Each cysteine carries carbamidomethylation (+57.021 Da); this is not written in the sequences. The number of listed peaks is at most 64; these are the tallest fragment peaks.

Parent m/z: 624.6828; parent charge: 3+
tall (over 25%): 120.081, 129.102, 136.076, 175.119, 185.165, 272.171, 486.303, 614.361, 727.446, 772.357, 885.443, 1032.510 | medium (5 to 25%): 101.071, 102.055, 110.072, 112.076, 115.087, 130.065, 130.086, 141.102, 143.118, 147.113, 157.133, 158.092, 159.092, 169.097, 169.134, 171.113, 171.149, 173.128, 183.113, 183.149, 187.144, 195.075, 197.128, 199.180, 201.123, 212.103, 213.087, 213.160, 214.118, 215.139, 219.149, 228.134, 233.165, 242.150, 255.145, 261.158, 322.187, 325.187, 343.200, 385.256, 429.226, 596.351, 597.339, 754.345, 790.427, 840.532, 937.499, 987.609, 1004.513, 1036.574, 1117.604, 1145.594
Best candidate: ESVRGQDIFIIQTIPR [almost certain, 99%]
Modifications: none | Mass error: +0.0 ppm | Matched intensity: 60% | Backbone bonds with an ion: 9 of 15 | Protein's organism: Homo sapiens | Residues whose order the peaks leave open: E1-D7
Peak assignments: 101.07 = imm(Q), 102.06 = a1, 120.08 = imm(F), 158.09 = y1-NH3, 175.12 = y1, 187.14 = TI-CO internal, 197.13 = TI-H2O internal, 215.14 = TI internal, 233.17 = IF-CO internal, 242.15 = IQ internal, 255.15 = y2-NH3, 261.16 = IF internal, 272.17 = y2, 325.19 = IQT-H2O internal, 343.20 = IQT internal, 385.26 = y3, 486.30 = y4, 596.35 = y5-H2O, 597.34 = y5-NH3, 614.36 = y5, 727.45 = y6, 754.35 = b7-H2O, 772.36 = b7, 840.53 = y7, 885.44 = b8, 1004.51 = a9, 1032.51 = b9, 1117.60 = a10, 1145.59 = b10

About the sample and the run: The biological source of the sample is Homo sapiens. Sample conditions: material: peripheral blood mononuclear cells; treatment: untreated control; extract: cytoplasmic proteins; method: LC-MS/MS, Q Exactive. The protein sample was treated with trypsin for digestion. Fragmentation mode: HCD.